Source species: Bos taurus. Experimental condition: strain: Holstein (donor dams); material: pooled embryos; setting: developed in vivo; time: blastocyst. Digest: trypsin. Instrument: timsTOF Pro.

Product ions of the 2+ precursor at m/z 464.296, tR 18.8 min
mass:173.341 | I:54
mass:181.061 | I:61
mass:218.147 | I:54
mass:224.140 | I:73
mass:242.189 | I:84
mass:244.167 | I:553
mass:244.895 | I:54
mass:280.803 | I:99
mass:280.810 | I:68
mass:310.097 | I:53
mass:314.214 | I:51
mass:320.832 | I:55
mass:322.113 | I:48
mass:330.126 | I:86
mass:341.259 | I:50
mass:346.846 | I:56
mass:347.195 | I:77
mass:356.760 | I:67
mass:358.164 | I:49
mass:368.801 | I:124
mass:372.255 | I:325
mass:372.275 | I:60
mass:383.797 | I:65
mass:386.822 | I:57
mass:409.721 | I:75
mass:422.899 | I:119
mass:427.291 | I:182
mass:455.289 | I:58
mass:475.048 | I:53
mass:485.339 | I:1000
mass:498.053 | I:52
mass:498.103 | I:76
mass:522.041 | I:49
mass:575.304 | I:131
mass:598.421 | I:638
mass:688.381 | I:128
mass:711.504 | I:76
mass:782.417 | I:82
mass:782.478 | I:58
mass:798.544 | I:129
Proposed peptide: ESLILKPK
Assignment confidence: very high
Other possibilities: -
Modifications: none
Calculated monoisotopic mass: 926.5801 Da
Intensity explained: 53%
Bond coverage: 6 of 7
Source protein: Cadherin-1 (CDH1, Q6R8F2)
Protein positions: 648-655
Taxon: Bos taurus
Residues the ladder does not order: P7-K8
Peak identities:
mass:173.341 | I:54 | ion:?
mass:181.061 | I:61 | ion:?
mass:218.147 | I:54 | ion:?
mass:224.140 | I:73 | ion:?
mass:242.189 | I:84 | ion:?
mass:244.167 | I:553 | ion:y2
mass:244.895 | I:54 | ion:?
mass:280.803 | I:99 | ion:?
mass:280.810 | I:68 | ion:?
mass:310.097 | I:53 | ion:?
mass:314.214 | I:51 | ion:?
mass:320.832 | I:55 | ion:?
mass:322.113 | I:48 | ion:?
mass:330.126 | I:86 | ion:?
mass:341.259 | I:50 | ion:?
mass:346.846 | I:56 | ion:?
mass:347.195 | I:77 | ion:?
mass:356.760 | I:67 | ion:?
mass:358.164 | I:49 | ion:?
mass:368.801 | I:124 | ion:?
mass:372.255 | I:325 | ion:y3
mass:372.275 | I:60 | ion:?
mass:383.797 | I:65 | ion:?
mass:386.822 | I:57 | ion:?
mass:409.721 | I:75 | ion:?
mass:422.899 | I:119 | ion:?
mass:427.291 | I:182 | ion:?
mass:455.289 | I:58 | ion:prec-H2O++
mass:475.048 | I:53 | ion:?
mass:485.339 | I:1000 | ion:y4
mass:498.053 | I:52 | ion:?
mass:498.103 | I:76 | ion:?
mass:522.041 | I:49 | ion:?
mass:575.304 | I:131 | ion:?
mass:598.421 | I:638 | ion:y5
mass:688.381 | I:128 | ion:?
mass:711.504 | I:76 | ion:y6
mass:782.417 | I:82 | ion:?
mass:782.478 | I:58 | ion:?
mass:798.544 | I:129 | ion:y7